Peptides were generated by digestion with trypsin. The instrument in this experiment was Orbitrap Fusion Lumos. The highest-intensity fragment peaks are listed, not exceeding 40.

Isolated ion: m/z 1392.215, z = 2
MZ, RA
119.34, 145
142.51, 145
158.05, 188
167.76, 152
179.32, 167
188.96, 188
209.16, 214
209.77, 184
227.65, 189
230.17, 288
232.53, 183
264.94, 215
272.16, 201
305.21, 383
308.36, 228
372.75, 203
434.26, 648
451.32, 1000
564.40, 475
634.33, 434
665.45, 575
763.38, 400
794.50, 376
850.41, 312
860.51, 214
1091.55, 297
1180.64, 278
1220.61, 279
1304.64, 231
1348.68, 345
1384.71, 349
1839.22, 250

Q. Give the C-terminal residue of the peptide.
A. Lysine, i.e. K.

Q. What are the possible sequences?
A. [+304.2071]-EAEESLQQQQQEQEETLK[+304.2071] [near certain]

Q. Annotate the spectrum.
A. y(1) = 451.32, b(1) = 434.26, y(3) = 665.45, y(2) = 564.40, b(3) = 634.33, b(4) = 763.38, intact tag = 305.21, y(4) = 794.50, b(5) = 850.41, b(7) = 1091.55, y(7) = 1180.64

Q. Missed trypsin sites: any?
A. No, none.